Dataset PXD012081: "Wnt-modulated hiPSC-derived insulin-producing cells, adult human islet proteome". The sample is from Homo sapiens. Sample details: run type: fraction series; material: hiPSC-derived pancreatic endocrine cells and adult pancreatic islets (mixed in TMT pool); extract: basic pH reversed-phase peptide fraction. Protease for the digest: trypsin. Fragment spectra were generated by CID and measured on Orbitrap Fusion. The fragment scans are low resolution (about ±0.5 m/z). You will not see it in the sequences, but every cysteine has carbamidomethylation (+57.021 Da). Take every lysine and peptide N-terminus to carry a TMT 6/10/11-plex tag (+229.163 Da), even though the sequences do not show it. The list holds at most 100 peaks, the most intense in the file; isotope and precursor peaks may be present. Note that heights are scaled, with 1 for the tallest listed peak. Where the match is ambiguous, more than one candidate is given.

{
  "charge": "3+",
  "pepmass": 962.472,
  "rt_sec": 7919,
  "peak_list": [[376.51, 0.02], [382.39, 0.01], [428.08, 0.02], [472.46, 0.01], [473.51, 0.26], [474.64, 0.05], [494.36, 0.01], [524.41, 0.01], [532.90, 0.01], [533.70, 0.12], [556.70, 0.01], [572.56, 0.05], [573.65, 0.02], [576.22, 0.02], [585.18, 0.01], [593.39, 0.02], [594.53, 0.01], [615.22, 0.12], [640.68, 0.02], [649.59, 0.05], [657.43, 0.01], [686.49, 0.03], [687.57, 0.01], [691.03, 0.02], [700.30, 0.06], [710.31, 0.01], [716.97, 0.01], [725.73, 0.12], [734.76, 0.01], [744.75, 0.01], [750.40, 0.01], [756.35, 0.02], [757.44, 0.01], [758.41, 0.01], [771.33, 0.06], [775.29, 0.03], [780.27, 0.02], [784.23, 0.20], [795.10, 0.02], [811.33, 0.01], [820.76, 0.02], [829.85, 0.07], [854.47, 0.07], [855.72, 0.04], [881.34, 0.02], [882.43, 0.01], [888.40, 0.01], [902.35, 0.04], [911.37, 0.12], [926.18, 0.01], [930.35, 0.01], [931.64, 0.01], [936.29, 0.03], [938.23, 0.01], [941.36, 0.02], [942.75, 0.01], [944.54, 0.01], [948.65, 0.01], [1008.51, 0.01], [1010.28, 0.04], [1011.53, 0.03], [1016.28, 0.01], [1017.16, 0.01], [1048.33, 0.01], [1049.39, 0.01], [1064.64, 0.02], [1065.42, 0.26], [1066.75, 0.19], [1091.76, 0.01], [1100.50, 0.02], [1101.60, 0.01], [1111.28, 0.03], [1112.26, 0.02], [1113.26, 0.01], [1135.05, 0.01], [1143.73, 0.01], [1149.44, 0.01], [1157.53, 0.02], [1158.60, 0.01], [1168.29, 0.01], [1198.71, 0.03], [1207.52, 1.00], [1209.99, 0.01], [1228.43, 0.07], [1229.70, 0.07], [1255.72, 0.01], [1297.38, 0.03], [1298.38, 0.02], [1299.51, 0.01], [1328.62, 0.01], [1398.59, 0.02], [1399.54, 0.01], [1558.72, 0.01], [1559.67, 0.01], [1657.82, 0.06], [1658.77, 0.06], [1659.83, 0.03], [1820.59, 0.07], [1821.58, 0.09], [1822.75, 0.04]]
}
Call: VFCNMETGETCVYPNPANVPK (confidence 99%)
Modifications: only the fixed ones | Intensity explained: 58% | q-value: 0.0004 | Species: Homo sapiens | Precursor neutral mass: 2884.394 Da
Fragment matches:
- 473.51: y(2)
- 686.49: y(4)
- 854.47: y(6)
- 1065.42: y(8)
- 533.70: y(8)^2
- 1228.43: y(9)
- 615.22: y(9)^2
- 1010.28: b(6)
- 1111.28: b(7)
- 1297.38: b(9)
- 1657.82: b(12)
- 1820.59: b(13)
- 911.37: b(13)^2
- 1207.52: b(19)^2
- 474.64: y(2) isotope
- 687.57: y(4) isotope
- 1112.26: b(7) isotope
- 1298.38: b(9) isotope
- 1658.77: b(12) isotope
- 1821.58: b(13) isotope